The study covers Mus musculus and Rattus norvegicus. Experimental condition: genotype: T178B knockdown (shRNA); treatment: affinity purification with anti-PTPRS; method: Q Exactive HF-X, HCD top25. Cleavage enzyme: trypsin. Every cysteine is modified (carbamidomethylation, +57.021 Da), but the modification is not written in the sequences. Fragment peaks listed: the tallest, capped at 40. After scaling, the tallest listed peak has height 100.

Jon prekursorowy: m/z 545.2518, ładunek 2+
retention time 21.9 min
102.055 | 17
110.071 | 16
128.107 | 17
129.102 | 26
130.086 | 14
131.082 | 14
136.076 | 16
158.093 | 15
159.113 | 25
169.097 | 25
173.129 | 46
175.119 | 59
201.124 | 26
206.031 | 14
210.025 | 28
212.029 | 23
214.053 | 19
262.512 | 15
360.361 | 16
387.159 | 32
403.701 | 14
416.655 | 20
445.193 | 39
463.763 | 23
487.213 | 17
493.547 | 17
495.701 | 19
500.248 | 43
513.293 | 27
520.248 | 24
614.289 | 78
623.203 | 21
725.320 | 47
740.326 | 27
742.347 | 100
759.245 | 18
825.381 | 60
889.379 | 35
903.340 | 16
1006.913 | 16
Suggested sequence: VTM[Oxidation]QNLN[Ammonia-loss]DR (more likely than not)
Fragment ions:
m/z 158.093: y1-NH3
m/z 173.129: a2
m/z 175.119: y1
m/z 201.124: b2
m/z 387.159: y3
m/z 445.193: y7^2
m/z 487.213: y8-NH3^2
m/z 500.248: y4
m/z 614.289: y5
m/z 725.320: y6-NH3
m/z 742.347: y6
m/z 825.381: y7-CH4SO
m/z 889.379: y7